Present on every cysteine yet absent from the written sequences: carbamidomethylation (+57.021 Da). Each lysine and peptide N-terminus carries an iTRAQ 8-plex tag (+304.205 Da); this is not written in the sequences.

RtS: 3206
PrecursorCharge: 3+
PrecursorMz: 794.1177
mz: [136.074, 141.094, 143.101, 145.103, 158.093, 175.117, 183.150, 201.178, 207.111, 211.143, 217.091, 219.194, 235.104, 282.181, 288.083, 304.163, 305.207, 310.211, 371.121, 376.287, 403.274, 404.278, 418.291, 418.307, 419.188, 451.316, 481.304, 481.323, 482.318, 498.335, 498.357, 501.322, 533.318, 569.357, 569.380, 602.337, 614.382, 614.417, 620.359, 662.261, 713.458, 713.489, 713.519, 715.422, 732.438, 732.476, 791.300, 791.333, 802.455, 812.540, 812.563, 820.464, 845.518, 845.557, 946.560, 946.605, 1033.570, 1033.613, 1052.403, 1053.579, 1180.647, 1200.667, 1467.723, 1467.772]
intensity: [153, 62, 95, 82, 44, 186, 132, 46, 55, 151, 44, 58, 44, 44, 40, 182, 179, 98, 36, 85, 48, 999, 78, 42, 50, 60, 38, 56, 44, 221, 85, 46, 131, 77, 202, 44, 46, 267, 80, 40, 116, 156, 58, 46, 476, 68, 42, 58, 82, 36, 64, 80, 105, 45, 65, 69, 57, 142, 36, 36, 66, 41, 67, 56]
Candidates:
  VPIVVTGN(+0.98)DFSTLYAPLIR (95%)
Mods: deamidation on N8; Molecular formula: C104[13C]7H178N25[15N]O31; Theoretical neutral mass: 2379.3357 Da; Mass error: -1.8 ppm; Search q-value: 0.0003; Taxon: Arachis hypogaea
Identified fragments: 136.074 immonium Y | 158.093 y1-17 | 175.117 y1 | 183.150 int(PI-28) | 211.143 int(PI) | 282.181 int(APL) | 288.083 int(GN(+0.98)D) | 310.211 int(PIV) | 376.287 a1 | 404.278 b1 | 481.323 y4-17 | 498.335 y4 | 569.380 y5 | 614.417 b3 | 713.489 b4 | 715.422 y6-17 | 732.438 y6 | 812.563 b5 | 845.518 y7 | 946.560 y8 | 1033.613 y9 | 1200.667 b9 | 1467.772 y13

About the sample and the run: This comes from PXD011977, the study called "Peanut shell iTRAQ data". The origin of the sample is Arachis hypogaea. Experimental condition: run type: fraction series; material: shell; extract: high-pH reversed-phase peptide fraction; itraq channels: mixed treatment conditions. For digestion, trypsin was used. Spectra were acquired on TripleTOF 5600.